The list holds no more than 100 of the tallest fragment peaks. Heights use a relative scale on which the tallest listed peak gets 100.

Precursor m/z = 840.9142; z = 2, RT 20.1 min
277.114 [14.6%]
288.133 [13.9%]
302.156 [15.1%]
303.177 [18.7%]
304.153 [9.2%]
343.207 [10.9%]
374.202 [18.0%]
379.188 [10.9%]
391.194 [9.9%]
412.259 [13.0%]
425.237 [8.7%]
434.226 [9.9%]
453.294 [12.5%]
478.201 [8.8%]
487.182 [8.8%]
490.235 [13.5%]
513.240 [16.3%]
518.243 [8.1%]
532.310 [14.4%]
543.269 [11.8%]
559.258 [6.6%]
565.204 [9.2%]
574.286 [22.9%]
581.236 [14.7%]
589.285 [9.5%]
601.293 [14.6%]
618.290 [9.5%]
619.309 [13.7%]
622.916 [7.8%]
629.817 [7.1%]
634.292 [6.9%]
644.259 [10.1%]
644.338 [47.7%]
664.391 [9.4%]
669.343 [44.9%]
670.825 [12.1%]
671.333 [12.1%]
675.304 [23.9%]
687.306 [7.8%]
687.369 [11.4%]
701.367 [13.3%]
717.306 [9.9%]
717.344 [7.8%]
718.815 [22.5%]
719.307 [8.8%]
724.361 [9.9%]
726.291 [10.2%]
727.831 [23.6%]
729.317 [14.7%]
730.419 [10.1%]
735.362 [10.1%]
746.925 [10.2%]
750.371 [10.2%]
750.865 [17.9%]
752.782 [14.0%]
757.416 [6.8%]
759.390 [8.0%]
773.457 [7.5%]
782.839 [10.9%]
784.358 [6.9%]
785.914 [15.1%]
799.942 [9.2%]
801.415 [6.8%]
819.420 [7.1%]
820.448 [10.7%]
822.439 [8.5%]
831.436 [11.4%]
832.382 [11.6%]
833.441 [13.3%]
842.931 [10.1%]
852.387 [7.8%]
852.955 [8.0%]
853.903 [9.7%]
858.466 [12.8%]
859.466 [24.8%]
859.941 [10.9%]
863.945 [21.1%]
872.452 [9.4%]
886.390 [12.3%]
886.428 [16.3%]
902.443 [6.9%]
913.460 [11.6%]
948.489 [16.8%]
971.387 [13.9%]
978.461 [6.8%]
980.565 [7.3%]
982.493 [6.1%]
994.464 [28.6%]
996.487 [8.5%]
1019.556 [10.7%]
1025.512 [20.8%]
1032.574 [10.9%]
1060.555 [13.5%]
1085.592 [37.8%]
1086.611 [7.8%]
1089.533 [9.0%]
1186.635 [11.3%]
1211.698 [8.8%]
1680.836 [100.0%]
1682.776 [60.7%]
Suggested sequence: LIEM[Oxidation]ALDVFQNSER
Conf.: 0.90
Alternatives: n/a
Calculated mass: 1679.8189 Da
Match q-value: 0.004
Protein match: RNA polymerase-associated protein CTR9 (CTR9, P89105)
Organism: Saccharomyces cerevisiae
Order not fixed by the main ion series: E3-A5, D7-N11, S12-R14
Annotation: 391.194: y3+, 994.464: y8+, 727.831: y12++, 574.286: b5+, 687.369: b6+, 1089.533: y9-H2O+, 718.815: y12-H2O++, 719.307: y12-NH3++

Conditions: The sample originates from Saccharomyces cerevisiae. Sample conditions: strain: BY4741; material: isolated vacuoles; genotype: wild type; time: stationary phase. Digestion: trypsin.